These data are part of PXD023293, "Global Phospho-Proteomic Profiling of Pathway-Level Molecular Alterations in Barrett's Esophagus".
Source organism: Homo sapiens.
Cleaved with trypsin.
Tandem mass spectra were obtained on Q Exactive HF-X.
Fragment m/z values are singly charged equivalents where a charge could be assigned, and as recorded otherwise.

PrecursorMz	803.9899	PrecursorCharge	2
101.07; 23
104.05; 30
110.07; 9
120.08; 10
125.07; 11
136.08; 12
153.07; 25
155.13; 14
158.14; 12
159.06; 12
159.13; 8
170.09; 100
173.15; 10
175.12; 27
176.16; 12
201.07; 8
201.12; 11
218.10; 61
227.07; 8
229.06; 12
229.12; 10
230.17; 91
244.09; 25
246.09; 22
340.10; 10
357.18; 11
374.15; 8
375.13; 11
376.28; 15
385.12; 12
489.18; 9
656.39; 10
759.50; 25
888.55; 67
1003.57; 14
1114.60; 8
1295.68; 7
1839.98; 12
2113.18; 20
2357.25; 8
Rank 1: [+229.1629]-QAVQIPFFAK[+229.1629]
Assignment confidence: 60%
Peaks accounted for:
101.07; 23 "immonium Q"
104.05; 30 "unknown"
110.07; 9 "unknown"
120.08; 10 "immonium F"
125.07; 11 "unknown"
136.08; 12 "unknown"
153.07; 25 "unknown"
155.13; 14 "unknown"
158.14; 12 "unknown"
159.06; 12 "unknown"
159.13; 8 "unknown"
170.09; 100 "unknown"
173.15; 10 "unknown"
175.12; 27 "unknown"
176.16; 12 "unknown"
201.07; 8 "unknown"
201.12; 11 "unknown"
218.10; 61 "unknown"
227.07; 8 "unknown"
229.06; 12 "unknown"
229.12; 10 "unknown"
230.17; 91 "tag ion"
244.09; 25 "unknown"
246.09; 22 "unknown"
340.10; 10 "unknown"
357.18; 11 "unknown"
374.15; 8 "unknown"
375.13; 11 "unknown"
376.28; 15 "y1"
385.12; 12 "unknown"
489.18; 9 "unknown"
656.39; 10 "b4"
759.50; 25 "unknown"
888.55; 67 "unknown"
1003.57; 14 "unknown"
1114.60; 8 "unknown"
1295.68; 7 "unknown"
1839.98; 12 "unknown"
2113.18; 20 "unknown"
2357.25; 8 "unknown"